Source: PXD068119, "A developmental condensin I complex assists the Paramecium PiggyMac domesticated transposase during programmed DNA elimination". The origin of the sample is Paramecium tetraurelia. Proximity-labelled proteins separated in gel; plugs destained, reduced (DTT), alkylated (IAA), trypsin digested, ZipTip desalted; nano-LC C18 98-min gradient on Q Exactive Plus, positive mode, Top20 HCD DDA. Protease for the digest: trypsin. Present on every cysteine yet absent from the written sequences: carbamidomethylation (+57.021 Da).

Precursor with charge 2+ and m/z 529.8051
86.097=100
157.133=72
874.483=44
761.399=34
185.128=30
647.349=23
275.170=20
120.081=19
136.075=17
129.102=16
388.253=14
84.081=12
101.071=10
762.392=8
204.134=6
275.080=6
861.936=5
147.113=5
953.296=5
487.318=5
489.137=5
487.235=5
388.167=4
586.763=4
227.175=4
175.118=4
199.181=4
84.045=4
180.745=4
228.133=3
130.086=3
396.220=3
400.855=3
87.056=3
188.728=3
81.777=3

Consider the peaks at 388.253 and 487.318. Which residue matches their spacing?
Observed 99.065, residue mass 99.068, matched to valine (V).

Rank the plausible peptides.
AIINCVLAGK
Probability: 0.99

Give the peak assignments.
84.08 imm K-17, 86.10 imm L/I, 87.06 imm N, 129.10 y1-18, 130.09 y1-17, 147.11 y1, 157.13 a2, 185.13 b2, 199.18 internal II-28, 204.13 y2, 227.18 internal II, 228.13 internal IN, 275.08 internal NC, 275.17 y3, 388.25 y4, 487.24 internal INCV, 487.32 y5, 647.35 y6, 761.40 y7, 874.48 y8

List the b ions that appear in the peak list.
b2.